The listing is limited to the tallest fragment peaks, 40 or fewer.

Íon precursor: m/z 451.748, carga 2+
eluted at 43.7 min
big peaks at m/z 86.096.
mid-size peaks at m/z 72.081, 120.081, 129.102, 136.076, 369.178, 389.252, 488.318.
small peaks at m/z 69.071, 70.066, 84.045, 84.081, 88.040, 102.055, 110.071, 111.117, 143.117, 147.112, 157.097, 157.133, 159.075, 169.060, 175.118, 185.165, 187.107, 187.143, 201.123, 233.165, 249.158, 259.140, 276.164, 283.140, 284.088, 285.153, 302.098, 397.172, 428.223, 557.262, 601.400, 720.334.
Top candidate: EGDIVLTR
Certainty: firm, 99%
Lower-ranked matches: none
Bonds covered: 5 of 7 | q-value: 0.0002 | Source protein: Exosome complex component CSL4 (CSL4, P53859) | Position in protein: 135-142 | Species: Saccharomyces cerevisiae | Precursor neutral mass: 901.481 Da | Stretches of unproven order: E1-D3
Matched peaks: 175.118 y1 | 276.164 y2 | 389.252 y3 | 488.318 y4 | 601.400 y5 | 302.098 b3 | 259.140 y2-NH3 | 169.060 b2-H2O | 284.088 b3-H2O | 397.172 b4-H2O | 102.055 a1 | 159.075 a2 | 72.081 imm. V | 84.045 imm. E-H2O | 86.096 imm. L/I | 88.040 imm. D

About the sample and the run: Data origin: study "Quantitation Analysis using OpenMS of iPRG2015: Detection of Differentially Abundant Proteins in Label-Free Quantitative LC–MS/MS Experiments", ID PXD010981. The sample was prepared from Saccharomyces cerevisiae. The digestion used trypsin. Fragment spectra were generated by HCD and measured on Q Exactive.